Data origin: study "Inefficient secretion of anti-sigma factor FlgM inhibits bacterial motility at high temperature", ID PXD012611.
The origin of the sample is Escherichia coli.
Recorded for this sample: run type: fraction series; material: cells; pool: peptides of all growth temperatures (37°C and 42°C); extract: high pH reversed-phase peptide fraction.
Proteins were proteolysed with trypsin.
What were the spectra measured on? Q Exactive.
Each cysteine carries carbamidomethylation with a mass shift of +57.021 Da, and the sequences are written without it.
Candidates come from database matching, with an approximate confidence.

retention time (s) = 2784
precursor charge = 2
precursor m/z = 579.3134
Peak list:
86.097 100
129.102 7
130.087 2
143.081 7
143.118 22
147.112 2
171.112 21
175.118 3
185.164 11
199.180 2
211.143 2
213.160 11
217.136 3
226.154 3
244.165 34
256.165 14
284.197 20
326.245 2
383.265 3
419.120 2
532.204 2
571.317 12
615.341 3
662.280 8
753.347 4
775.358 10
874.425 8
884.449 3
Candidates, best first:
* AVIVIMGDDPK | 99%
Modifications: none
Monoisotopic mass: 1156.6162 Da
Precursor error: -3.4 ppm
Explained intensity: 83%
Bond coverage: 6 of 10
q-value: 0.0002
Residues the ladder does not order: A1-V2, M6-D9
What each peak is:
86.097,L/I immonium
244.165,y2
143.118,a2
171.112,b2
284.197,b3
185.164,int VI-CO
213.160,int VI
775.358,y7
662.280,y6
874.425,y8
129.102,y1-H2O
226.154,y2-H2O
383.265,b4
147.112,y1
326.245,int IVI
419.120,int MGDD
130.087,y1-NH3